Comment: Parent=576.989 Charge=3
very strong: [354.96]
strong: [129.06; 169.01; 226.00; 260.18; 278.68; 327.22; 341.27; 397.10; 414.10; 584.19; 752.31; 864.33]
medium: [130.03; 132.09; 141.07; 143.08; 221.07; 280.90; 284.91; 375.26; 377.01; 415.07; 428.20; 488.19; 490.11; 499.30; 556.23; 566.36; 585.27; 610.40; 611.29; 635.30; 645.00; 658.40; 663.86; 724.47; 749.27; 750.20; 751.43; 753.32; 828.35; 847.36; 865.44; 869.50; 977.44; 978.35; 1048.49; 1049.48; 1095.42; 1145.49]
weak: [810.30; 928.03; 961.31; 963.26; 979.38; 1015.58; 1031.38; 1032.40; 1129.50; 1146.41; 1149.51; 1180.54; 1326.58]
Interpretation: GLKEGVPALDNFLDKL
Estimated probability: 0.99
PTMs: none | Monoisotopic mass: 1727.9458 Da | Share of listed intensity explained: 38% | Bond coverage: 10 of 15 | Neutral mass: 1727.945 Da
Peak labels:
  132.09 y1
  143.08 a2
  260.18 y2
  341.27 b7^2
  375.26 y3 or y6^2
  377.01 b8^2
  428.20 b4
  488.19 y4
  556.23 a6
  584.19 b6
  585.27 b6 13C
  635.30 y5
  749.27 y6
  752.31 b8
  753.32 b8 13C
  864.33 y7
  977.44 y8
  978.35 y8 13C
  1048.49 y9
  1049.48 y9 13C
  1145.49 y10
  1146.41 y10 13C

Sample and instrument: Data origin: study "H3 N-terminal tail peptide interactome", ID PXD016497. Biological source: Xenopus laevis. The sample: material: egg extract; extract: biotinylated H3.3 N-terminal tail peptide pull-down, streptavidin beads. For digestion, trypsin was used. Instrument used: Orbitrap Fusion. Fragmentation used: HCD. Expect fragment mass errors of up to 0.5 m/z.